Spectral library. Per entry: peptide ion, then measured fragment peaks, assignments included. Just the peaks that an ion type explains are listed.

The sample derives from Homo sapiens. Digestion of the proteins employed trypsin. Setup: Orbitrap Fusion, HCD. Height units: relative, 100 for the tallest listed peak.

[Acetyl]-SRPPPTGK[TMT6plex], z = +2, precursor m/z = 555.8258
230.169:81 = tag ion
258.155:32 = a2
268.139:6 = b2-H2O
269.124:9 = b2-NH3
286.150:100 = b2
316.201:13 = y4²⁺
364.728:50 = y5²⁺
376.274:12 = y1
413.256:22 = y6²⁺
433.295:16 = y2
482.792:10 = y7-NH3²⁺
631.396:52 = y4
728.448:77 = y5
825.499:62 = y6
Est. probability: 0.98

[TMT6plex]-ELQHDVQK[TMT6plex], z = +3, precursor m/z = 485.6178
230.170:43 = tag ion
244.158:2 = y2-NH3²⁺
253.093:21 = internal HD
331.217:7 = a1
352.161:2 = internal HDV
359.212:34 = b1
360.696:7 = b4-NH3²⁺
369.211:14 = b4²⁺
376.275:41 = y1
417.720:3 = b5-H2O²⁺
418.211:10 = b5-NH3²⁺
426.723:69 = b5²⁺
428.246:3 = y5²⁺
444.302:10 = a2
472.297:47 = b2
476.263:3 = b6²⁺
479.945:3 = p-NH3³⁺
483.269:2 = y6-H2O²⁺
487.308:15 = y2-NH3
504.334:48 = y2
572.360:20 = a3
600.354:100 = b3
603.402:33 = y3
718.429:28 = y4
737.419:2 = b4
852.442:7 = b5
855.494:4 = y5
Est. probability: 0.99

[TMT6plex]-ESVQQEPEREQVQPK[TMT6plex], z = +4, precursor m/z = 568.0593
230.112:3 = internal QE-CO
230.170:18 = tag ion
237.167:12 = y2²⁺
240.097:11 = internal QE-H2O
258.106:4 = internal QE
331.216:3 = a1
359.212:9 = b1
376.275:23 = y1
418.248:4 = a2
428.234:5 = b2-H2O
446.244:38 = b2
473.327:100 = y2
512.244:3 = internal EPER
517.317:16 = a3
527.298:4 = b3-H2O
545.311:56 = b3
584.361:8 = y3-NH3
601.388:5 = y3
640.302:8 = internal PEREQ
645.373:6 = a4
661.865:9 = y9-NH3²⁺
670.379:48 = y9²⁺
673.370:32 = b4
721.358:7 = b10²⁺
726.391:3 = y10-NH3²⁺
739.373:4 = internal PEREQV
776.872:4 = b11-NH3²⁺
785.387:26 = b11²⁺
790.416:4 = y11-NH3²⁺
798.928:4 = y11²⁺
799.427:5 = y11²⁺ isotope
801.428:10 = b5
834.918:4 = b12²⁺
930.476:7 = b6
Est. probability: 0.99

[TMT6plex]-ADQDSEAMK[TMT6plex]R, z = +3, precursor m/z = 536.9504
158.092:10 = y1-NH3
175.118:63 = y1
217.081:7 = internal SE
230.170:75 = tag ion
244.092:6 = internal DQ
273.211:11 = a1
301.205:11 = b1
332.212:6 = y3²⁺
367.730:57 = y4²⁺
416.233:54 = b2
475.767:100 = y6²⁺
489.304:9 = internal MK[TMT6plex]
515.348:19 = y2-NH3
530.951:7 = p-H2O³⁺
544.292:18 = b3
588.798:14 = y8-NH3²⁺
597.312:30 = y8²⁺
646.390:15 = y3-NH3
654.821:10 = y9²⁺
659.318:77 = b4
717.432:12 = y4-NH3
746.352:18 = b5
847.401:7 = a6
875.393:27 = b6
946.431:17 = b7
1077.464:8 = b8
Est. probability: 0.99

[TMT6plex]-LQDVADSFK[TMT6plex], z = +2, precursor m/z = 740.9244
120.080:4 = immonium F
230.169:100 = tag ion
244.092:2 = internal QD
315.258:22 = a1
343.253:33 = b1
376.274:24 = y1
443.318:2 = a2
471.311:16 = b2
523.342:13 = y2
586.338:68 = b3
610.373:52 = y3
685.404:18 = b4
725.401:14 = y4
756.443:11 = b5
796.437:19 = y5
871.469:37 = b6
895.506:20 = y6
940.496:2 = b7-H2O
958.501:9 = b7
1010.534:10 = y7
1105.574:6 = b8
1120.579:2 = y8-H2O
1121.567:4 = y8-NH3
1138.598:11 = y8
Est. probability: 0.99